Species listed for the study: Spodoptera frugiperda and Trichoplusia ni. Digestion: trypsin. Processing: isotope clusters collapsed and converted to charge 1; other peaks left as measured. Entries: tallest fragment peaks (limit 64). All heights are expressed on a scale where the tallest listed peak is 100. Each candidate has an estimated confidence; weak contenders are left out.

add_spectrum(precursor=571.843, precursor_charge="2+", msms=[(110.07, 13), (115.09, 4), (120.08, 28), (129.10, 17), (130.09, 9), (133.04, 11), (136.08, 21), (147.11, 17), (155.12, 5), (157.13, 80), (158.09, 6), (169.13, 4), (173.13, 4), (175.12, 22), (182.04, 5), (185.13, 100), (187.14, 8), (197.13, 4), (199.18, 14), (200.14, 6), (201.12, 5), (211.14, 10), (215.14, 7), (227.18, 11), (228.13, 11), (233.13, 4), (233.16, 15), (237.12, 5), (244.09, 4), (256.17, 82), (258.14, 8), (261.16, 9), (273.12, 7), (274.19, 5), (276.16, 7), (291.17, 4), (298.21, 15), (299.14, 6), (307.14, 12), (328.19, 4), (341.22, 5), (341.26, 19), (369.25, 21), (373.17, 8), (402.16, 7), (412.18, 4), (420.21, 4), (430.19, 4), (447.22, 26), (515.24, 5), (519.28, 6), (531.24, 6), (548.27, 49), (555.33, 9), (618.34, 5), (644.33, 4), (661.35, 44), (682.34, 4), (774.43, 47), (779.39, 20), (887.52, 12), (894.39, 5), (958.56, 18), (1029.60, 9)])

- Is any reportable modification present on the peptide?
  No, none to report.

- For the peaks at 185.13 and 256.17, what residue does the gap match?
  A difference of 71.04 is observed; it matches alanine (A), residue mass 71.04.

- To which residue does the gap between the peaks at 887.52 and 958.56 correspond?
  gap=71.04; residue=alanine (A); residue mass=71.04

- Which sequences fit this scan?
  1) IAAIIITGNEK: 99%

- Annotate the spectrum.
  147.11  y1
276.16  y2
447.22  y4
548.27  y5
661.35  y6
774.43  y7
887.52  y8
958.56  y9
1029.60  y10
185.13  b2
256.17  b3
369.25  b4
129.10  y1-H2O
130.09  y1-NH3
258.14  y2-H2O
373.17  y3-NH3
430.19  y4-NH3
531.24  y5-NH3
644.33  y6-NH3
157.13  a2
341.26  a4
187.14  internal IT-CO
197.13  internal IT-H2O
199.18  internal II-CO
215.14  internal IT
227.18  internal II
244.09  internal NE
273.12  internal TGN
298.21  internal AII

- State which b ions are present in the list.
  b2, b3 and b4.